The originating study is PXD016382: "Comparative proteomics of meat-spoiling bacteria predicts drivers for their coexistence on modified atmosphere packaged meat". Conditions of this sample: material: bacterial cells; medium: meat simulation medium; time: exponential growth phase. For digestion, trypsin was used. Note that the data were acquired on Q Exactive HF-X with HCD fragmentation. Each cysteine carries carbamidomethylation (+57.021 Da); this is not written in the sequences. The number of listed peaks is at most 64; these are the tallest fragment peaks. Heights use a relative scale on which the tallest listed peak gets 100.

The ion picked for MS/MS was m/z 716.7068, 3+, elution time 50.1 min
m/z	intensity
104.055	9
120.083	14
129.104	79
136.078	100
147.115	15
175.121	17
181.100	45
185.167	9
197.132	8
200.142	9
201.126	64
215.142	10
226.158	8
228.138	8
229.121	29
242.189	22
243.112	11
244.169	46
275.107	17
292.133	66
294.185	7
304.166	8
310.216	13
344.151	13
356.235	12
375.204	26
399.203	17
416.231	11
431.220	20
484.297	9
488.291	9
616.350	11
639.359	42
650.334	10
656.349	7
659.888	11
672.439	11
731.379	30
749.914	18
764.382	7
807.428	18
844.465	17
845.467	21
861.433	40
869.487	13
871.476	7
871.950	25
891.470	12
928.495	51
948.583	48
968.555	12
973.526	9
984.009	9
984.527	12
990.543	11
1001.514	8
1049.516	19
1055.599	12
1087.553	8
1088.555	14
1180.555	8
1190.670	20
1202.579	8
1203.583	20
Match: LKNGDIVEVMTSPNSFGPSR (confidence 99%)
Elemental formula: C92H150N26O31S
Precursor error: +14.2 ppm
Intensity explained: 18%
Backbone bonds with an ion: 10 of 19
Neutral mass: 2147.099 Da
Order not shown by the fragments: L1-K2, G4-E8, T11-S12, S15-F16, G17-S19
Peak identities:
104.055  imm(M)
120.083  imm(F)
175.121  y1+
242.189  b2+
356.235  b3+
399.203  y4-NH3+
416.231  y4+
431.220  y8++
650.334  y6+
764.382  y7+
861.433  y8+
869.487  b8+
968.555  b9+
1049.516  y10+
1180.555  y11+